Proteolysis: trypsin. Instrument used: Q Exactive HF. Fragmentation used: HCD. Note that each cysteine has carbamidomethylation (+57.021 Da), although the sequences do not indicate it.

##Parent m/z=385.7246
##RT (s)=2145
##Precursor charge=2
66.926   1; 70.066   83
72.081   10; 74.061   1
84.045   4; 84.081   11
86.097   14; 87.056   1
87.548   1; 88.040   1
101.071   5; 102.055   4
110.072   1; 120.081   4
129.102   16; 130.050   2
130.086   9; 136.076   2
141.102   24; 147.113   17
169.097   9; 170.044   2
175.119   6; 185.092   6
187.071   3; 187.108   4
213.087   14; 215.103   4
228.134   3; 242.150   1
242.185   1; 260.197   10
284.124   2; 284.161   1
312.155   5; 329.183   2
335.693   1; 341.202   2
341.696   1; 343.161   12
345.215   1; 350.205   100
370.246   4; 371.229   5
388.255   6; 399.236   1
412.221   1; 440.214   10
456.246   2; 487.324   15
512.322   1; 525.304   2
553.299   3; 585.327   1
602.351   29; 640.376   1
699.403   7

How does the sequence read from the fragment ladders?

Precursor: m/z 385.7246; charge: 2+; neutral mass: 769.435 Da.

y-ion ladder, read starting at the C-terminus, from H2O plus a proton (19.018):
y1 147.113: +128.095 = K
y2 260.197: +113.084 = L/I
y3 388.255: +128.058 = Q
y4 487.324: +99.069 = V
y5 602.351: +115.027 = D
y6 699.403: +97.052 = P
Mass difference, last y ion to MH+: 71.04 = A

Take a proton (1.007) as the start and read the b series from the N-terminus:
b2 169.097: +168.090 = maybe A + P; order not shown
b3 284.124: +115.027 = D

matched_peptide = APDVQLK; calculated_mass = 769.433 Da. The ladders do not distinguish L from I.

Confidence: 99%
Fragment assignments: 70.066 (immonium P), 72.081 (immonium V), 84.045 (immonium Q-NH3), 84.081 (immonium K-NH3), 86.097 (immonium L/I), 88.040 (immonium D), 101.071 (immonium Q), 129.102 (y1-H2O), 130.086 (y1-NH3), 141.102 (a2), 147.113 (y1), 169.097 (b2), 185.092 (internal PD-CO), 187.108 (internal DV-CO), 213.087 (internal PD), 215.103 (internal DV), 228.134 (internal VQ), 242.150 (internal QL), 242.185 (y2-H2O), 260.197 (y2), 284.124 (b3), 312.155 (internal PDV), 341.202 (y6-H2O++), 341.696 (y6-NH3++), 343.161 (internal DVQ), 350.205 (y6++), 370.246 (y3-H2O), 371.229 (y3-NH3), 388.255 (y3), 440.214 (internal PDVQ), 456.246 (internal DVQL), 487.324 (y4), 553.299 (internal PDVQL), 585.327 (y5-NH3), 602.351 (y5), 699.403 (y6)